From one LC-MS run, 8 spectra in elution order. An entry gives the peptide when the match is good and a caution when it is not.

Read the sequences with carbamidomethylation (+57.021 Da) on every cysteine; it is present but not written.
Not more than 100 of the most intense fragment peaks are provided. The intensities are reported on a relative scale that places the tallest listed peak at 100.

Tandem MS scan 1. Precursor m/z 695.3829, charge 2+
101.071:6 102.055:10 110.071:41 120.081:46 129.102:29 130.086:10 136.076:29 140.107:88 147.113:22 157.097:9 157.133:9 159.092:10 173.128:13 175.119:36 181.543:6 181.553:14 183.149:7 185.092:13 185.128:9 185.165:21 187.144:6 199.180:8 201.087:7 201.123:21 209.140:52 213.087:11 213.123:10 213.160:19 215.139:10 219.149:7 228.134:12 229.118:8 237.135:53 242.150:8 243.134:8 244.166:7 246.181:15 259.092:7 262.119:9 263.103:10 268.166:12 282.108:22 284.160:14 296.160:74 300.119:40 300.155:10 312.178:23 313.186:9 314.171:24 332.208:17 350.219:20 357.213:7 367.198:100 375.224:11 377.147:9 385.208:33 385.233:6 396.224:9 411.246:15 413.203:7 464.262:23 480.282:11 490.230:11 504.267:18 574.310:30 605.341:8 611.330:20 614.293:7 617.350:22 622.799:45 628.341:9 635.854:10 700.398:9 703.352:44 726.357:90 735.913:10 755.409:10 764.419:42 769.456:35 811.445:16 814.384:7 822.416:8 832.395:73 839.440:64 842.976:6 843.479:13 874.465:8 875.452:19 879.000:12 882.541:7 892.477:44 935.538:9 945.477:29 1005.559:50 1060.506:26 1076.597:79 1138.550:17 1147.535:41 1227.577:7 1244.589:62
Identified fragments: imm(Q) 101.071 | a1 102.055 | imm(F) 120.081 | y1-H2O 129.102 | y1-NH3 130.086 | y1 147.113 | y2 246.181 | b2-H2O 296.160 | internal ALQ 313.186 | b2 314.171 | a3 357.213 | b3-H2O 367.198 | y3 375.224 | b3 385.208 | b4-H2O 480.282 | y4 504.267 | y5 617.350 | b6-H2O 755.409 | y6 764.419 | y7-H2O 874.465 | y7-NH3 875.452 | y7 892.477 | y8 1005.559 | y9 1076.597
Best match: EK(+56.03)ALQFLEEVK
Estimated probability: 90%
Mods: propionylation on K2
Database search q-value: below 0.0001
Residues whose order the peaks leave open: E1-K2

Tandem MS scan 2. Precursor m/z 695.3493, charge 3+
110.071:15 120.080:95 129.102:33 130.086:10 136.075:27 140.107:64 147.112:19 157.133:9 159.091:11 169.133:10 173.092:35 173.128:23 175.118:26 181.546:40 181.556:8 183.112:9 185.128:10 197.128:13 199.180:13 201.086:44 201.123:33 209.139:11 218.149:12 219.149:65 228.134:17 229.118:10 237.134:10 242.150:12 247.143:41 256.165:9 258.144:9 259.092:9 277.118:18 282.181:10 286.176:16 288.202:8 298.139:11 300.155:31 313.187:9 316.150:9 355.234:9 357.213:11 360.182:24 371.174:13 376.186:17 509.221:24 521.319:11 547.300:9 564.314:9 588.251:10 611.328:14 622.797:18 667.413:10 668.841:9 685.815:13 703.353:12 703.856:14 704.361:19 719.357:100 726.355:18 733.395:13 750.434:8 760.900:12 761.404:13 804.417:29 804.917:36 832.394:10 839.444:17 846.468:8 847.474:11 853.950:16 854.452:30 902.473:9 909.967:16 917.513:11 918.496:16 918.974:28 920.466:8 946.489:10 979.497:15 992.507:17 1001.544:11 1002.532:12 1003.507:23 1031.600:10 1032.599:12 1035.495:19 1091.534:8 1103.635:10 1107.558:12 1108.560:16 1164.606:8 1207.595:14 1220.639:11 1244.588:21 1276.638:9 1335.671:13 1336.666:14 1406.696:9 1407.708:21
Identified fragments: imm(F) 120.080 | y1-H2O 129.102 | y1-NH3 130.086 | imm(Y) 136.075 | y1 147.112 | a2 173.092 | b2 201.086 | y2-NH3 201.123 | y2 218.149 | b3 300.155 | y6++ 360.182 | internal PIC 371.174 | y4 509.221 | y6 719.357 | y8 946.489 | y9 1003.507 | y11 1207.595
Best match: AEVYTK(+56.03)QGFGNLPICMAK via the M+1 peak
Estimated probability: 90%
Mods: propionylation on K6
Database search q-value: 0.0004
Residues whose order the peaks leave open: A1-E2, Y4-Q7, G8-F9, N11-L12, P13-I14, C15-M16

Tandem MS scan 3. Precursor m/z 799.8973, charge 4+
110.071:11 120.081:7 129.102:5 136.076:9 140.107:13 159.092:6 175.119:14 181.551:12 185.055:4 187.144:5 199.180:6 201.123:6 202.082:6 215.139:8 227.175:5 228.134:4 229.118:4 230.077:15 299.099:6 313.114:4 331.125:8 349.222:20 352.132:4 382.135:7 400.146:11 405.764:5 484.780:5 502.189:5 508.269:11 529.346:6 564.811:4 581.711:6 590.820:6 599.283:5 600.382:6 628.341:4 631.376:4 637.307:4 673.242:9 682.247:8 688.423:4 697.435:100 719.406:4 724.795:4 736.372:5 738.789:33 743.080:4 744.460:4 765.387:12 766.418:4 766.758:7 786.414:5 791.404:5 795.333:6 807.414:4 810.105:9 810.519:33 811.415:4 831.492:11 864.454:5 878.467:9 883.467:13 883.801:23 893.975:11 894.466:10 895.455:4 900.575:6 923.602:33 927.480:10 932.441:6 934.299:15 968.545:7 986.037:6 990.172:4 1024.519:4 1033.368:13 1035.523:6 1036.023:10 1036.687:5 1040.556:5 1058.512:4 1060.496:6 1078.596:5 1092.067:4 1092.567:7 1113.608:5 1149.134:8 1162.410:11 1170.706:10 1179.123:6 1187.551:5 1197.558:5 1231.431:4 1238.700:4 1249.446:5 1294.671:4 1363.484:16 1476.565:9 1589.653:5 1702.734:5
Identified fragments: imm(H) 110.071 | imm(Y) 136.076 | y1 175.119 | a2 202.082 | b2 230.077 | b3-H2O 299.099 | b4-H2O 400.146 | y8++ 484.780 | y10++ 590.820 | y5 631.376 | y6 744.460 | y19+++ 766.418 | y19+++ iso1 766.758 | y20+++ 810.105 | y7 831.492 | y21+++ 864.454 | y22+++ 883.467 | y22+++ iso1 883.801 | y15++ 893.975 | y8 968.545 | y16++ 986.037 | y18++ 1113.608 | y19++ 1149.134 | y11 1294.671
Best match: DNSTMGYMAAK(+56.03)K(+56.03)HLEINPDHSIIETLR
Estimated probability: 85%
Could also be: anything else [15%]
Mods: propionylation on K11 and propionylation on K12
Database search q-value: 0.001
Residues whose order the peaks leave open: D1-N2, S3-M5, A10-K11, H13-I16, P18-D19, I23-L26

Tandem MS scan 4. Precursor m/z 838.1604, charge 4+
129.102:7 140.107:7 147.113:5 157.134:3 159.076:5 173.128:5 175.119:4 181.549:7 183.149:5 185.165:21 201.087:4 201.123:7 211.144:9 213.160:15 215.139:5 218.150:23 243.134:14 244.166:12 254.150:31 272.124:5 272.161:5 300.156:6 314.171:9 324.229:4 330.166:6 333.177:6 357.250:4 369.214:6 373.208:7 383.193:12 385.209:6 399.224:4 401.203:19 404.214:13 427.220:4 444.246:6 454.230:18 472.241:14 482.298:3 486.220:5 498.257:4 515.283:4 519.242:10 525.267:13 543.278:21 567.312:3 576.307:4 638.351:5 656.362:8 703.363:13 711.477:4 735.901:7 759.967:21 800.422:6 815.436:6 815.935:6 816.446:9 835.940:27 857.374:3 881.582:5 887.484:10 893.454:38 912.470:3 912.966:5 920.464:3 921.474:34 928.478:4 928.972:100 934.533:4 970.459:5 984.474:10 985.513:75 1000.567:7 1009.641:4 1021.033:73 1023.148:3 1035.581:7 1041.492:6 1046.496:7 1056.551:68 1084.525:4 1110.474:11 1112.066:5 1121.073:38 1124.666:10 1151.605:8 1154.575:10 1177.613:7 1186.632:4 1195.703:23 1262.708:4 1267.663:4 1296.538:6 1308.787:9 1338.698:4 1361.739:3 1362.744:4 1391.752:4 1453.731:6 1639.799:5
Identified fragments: y1 175.119 | a2 185.165 | b2 213.160 | b4 399.224 | y13++ 815.436 | y13++ iso1 815.935 | y15-H2O++ 912.470 | y15-NH3++ 912.966 | y15++ 921.474 | y7 934.533 | y25+++ 984.474 | y8 1035.581 | y27+++ 1046.496 | y19++ 1154.575 | y10 1262.708 | y11 1391.752
Best match: VLADPSDDTKGFFDPN(+0.98)THENLTYLQLLER
Estimated probability: 85%
Could also be: anything else [15%]
Mods: deamidation on N16
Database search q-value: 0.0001
Residues whose order the peaks leave open: V1-L2, A3-D4, P5-K10, G11-D14, P15-N16, T17-H18, N20-L21, Y23-E28

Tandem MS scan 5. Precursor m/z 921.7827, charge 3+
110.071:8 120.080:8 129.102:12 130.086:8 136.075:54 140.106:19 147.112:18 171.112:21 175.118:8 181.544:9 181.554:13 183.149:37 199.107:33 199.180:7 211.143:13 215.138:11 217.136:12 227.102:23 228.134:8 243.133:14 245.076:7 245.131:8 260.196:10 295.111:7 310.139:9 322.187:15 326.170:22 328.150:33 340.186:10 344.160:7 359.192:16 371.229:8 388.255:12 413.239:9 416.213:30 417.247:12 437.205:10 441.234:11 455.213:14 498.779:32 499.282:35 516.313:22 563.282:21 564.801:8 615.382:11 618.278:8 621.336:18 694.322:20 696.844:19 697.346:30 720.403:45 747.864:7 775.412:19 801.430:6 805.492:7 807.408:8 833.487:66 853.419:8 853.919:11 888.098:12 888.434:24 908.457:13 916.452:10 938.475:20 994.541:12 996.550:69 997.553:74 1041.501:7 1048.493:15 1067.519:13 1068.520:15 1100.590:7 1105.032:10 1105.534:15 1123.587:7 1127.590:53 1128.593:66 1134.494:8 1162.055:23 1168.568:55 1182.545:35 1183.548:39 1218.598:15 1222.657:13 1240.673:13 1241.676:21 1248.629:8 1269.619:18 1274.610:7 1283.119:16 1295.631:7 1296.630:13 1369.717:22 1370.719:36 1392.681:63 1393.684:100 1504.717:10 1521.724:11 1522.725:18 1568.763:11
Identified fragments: imm(H) 110.071 | imm(F) 120.080 | y1-H2O 129.102 | y1-NH3 130.086 | imm(Y) 136.075 | y1 147.112 | a2 171.112 | b2 199.107 | b3-H2O 310.139 | b3 328.150 | internal PEL 340.186 | y3 359.192 | a4 413.239 | y4 416.213 | b4 441.234 | y5 563.282 | y6 694.322 | b12++ 747.864 | y7 807.408 | y14++ 853.419 | y14++ iso1 853.919 | y22+++ 888.098 | y22+++ iso1 888.434 | y8 908.457 | y17++ 1048.493 | y18++ 1105.032 | y18++ iso1 1105.534 | y19++ 1162.055 | y10 1168.568 | y20++ 1218.598 | y11 1269.619 | y21-NH3++ 1274.610 | y21++ 1283.119 | y13 1568.763
Best match: TPELNLDQFHDK(+56.03)TPYTIMFGPDK
Estimated probability: 90%
Mods: propionylation on K12
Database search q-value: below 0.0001
Residues whose order the peaks leave open: D7-F9, D11-K12, P14-Y15, P21-D22

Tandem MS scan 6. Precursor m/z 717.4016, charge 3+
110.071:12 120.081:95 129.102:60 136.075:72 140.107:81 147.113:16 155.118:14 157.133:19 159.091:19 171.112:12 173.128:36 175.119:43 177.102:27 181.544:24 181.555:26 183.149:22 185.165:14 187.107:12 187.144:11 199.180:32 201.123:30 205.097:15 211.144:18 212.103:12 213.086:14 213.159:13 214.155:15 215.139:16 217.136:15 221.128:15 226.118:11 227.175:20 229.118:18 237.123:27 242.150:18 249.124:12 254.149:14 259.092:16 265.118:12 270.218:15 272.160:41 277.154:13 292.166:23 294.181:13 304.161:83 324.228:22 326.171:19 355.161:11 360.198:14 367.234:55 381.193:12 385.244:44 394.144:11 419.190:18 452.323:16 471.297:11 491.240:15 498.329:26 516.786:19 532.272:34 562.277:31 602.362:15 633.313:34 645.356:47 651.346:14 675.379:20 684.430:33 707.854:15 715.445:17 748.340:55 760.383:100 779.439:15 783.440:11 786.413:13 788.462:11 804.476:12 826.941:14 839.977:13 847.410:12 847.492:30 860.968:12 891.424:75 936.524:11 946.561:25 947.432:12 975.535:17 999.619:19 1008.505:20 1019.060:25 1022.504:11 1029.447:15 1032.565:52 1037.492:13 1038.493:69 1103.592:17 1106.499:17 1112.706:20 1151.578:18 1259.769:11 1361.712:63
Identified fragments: imm(F) 120.081 | imm(Y) 136.075 | a2 173.128 | y1 175.119 | internal PL-CO 183.149 | internal LL-CO 199.180 | b2 201.123 | internal PL 211.144 | internal LL 227.175 | internal DL 229.118 | internal SK(+56.03)-H2O 254.149 | internal SK(+56.03) 272.160 | internal IY 277.154 | internal YK 292.166 | y2 304.161 | internal PLL 324.228 | b3-H2O 367.234 | b3 385.244 | internal FMD 394.144 | y3 419.190 | internal KPLL 452.323 | internal PLLF 471.297 | b4 498.329 | y4 532.272 | y5 645.356 | y6 760.383 | y13++ 826.941 | y7 891.424 | y15++ 975.535 | b8 999.619 | y16++ 1019.060 | y8 1038.493 | b9 1112.706 | y9 1151.578 | b10 1259.769 | y11 1361.712
Best match: ISK(+56.03)IYKPLLFMDLLDER
Estimated probability: 90%
Mods: propionylation on K3
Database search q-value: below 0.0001
Residues whose order the peaks leave open: Y5-K6, P7-L8

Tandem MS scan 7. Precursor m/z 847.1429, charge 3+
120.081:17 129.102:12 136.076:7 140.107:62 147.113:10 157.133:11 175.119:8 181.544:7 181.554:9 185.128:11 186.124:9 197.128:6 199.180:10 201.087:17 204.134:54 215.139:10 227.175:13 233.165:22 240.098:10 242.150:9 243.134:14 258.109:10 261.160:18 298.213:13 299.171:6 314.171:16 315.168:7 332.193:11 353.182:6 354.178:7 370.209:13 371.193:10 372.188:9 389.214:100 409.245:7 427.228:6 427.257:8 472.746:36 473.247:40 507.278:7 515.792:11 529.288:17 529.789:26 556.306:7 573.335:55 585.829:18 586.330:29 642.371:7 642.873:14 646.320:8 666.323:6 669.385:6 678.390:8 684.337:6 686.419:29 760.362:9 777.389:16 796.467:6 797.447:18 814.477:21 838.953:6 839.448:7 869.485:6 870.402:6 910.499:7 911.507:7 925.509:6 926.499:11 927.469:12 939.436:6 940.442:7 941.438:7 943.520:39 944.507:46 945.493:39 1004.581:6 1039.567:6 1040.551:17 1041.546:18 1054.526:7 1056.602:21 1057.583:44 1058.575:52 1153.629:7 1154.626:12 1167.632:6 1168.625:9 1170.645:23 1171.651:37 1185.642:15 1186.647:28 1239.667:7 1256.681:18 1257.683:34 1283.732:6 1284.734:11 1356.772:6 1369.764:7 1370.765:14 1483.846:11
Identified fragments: imm(F) 120.081 | y1-H2O 129.102 | y1 147.113 | internal LA-CO 157.133 | internal LA 185.128 | y2-H2O 186.124 | internal IL-CO 199.180 | internal AE 201.087 | y2 204.134 | internal LE-CO 215.139 | internal IL 227.175 | a2 233.165 | internal EQ-H2O 240.098 | internal QL 242.150 | internal LE 243.134 | internal EQ 258.109 | b2 261.160 | internal K(+56.03)I 298.213 | internal NK(+56.03) 299.171 | internal LAE 314.171 | y3-NH3 315.168 | y3 332.193 | internal LEQ-H2O 353.182 | internal K(+56.03)GQ 370.209 | internal LEQ 371.193 | b3-H2O 372.188 | y4 389.214 | internal QNK(+56.03) 427.228 | internal LLAE 427.257 | b7++ 472.746 | b7++ iso1 473.247 | b8++ 529.288 | y5-NH3 556.306 | y5 573.335 | b9++ 585.829 | b10++ 642.371 | b5 646.320 | y6 686.419 | b6 760.362 | y7-NH3 797.447 | y7 814.477 | y8-H2O 925.509 | y8-NH3 926.499 | y8 943.520 | y9 1056.602 | b9-NH3 1153.629 | y10-H2O 1167.632 | y10-H2O iso1 1168.625 | b9 1170.645 | y10 1185.642 | y11-NH3 1239.667 | y11 1256.681 | b10 1283.732 | y12 1369.764
Best match: FLEQQNK(+56.03)ILLAELEQLK(+56.03)GQGK
Estimated probability: 90%
Mods: propionylation on K7 and propionylation on K17
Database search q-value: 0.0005
Residues whose order the peaks leave open: F1-L2, E3-Q5

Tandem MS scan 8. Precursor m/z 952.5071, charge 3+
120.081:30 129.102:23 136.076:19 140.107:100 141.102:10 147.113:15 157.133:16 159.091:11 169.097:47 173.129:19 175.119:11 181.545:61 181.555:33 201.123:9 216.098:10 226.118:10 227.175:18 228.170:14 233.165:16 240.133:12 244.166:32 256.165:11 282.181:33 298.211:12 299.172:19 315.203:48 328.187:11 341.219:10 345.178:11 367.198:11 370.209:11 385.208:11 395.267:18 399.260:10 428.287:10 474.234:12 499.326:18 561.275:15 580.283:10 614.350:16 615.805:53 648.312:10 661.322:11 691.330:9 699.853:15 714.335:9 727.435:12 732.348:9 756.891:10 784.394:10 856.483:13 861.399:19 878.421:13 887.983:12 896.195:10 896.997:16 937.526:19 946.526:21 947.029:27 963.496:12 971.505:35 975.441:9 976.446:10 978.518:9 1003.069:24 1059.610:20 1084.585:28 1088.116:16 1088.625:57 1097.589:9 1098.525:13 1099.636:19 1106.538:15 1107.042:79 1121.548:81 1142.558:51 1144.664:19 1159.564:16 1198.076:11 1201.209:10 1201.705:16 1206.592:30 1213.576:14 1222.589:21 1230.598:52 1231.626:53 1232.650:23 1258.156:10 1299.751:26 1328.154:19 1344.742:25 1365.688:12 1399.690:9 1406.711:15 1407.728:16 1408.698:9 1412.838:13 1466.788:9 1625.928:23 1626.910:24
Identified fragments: imm(F) 120.081 | y1-H2O 129.102 | y1 147.113 | a1 157.133 | a2 228.170 | internal APA 240.133 | y2 244.166 | b2 256.165 | internal PAI 282.181 | internal AII 298.211 | y3 315.203 | internal AEK(+56.03)-H2O 367.198 | internal K(+56.03)NA 370.209 | internal AEK(+56.03) 385.208 | internal PAII 395.267 | y4 428.287 | y5 499.326 | b9++ 580.283 | y6 614.350 | b10++ 615.805 | b5 661.322 | b12-NH3++ 691.330 | b12++ 699.853 | y7 727.435 | y8 856.483 | b7 861.399 | y17-H2O++ 896.997 | y9 971.505 | y10 1084.585 | b9 1159.564 | b10-NH3 1213.576 | b10 1230.598 | y12 1344.742 | y15 1625.928
Best match: K(+56.03)AFEEAEK(+56.03)NAPAIIFIDELDAIAPK
Estimated probability: 70%
Could also be: (+56.03)-KAFEEAEK(+56.03)NAPAIIFIDELDAIAPK [15%]; anything else [15%]
The site of the modification is ambiguous.

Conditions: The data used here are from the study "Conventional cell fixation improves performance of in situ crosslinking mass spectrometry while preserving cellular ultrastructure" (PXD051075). Species listed for the study: Escherichia coli and Homo sapiens. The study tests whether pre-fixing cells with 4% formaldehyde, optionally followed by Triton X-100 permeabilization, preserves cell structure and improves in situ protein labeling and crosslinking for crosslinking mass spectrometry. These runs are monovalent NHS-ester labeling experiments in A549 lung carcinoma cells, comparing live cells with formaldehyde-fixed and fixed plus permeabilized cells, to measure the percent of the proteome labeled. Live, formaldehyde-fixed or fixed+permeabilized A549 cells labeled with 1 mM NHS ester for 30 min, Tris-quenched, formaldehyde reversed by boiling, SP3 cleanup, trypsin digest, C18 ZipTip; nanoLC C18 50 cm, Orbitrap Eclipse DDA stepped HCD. Recorded for this sample: strain: A549; material: cells; treatment: 4% formaldehyde fixation; dose: 1 mM labeling reagent; time: 30 min labeling; medium: Ham's F-12K with 10% FBS. The digest was prepared with trypsin. The instrument in this experiment was Orbitrap Eclipse; ions were fragmented by HCD.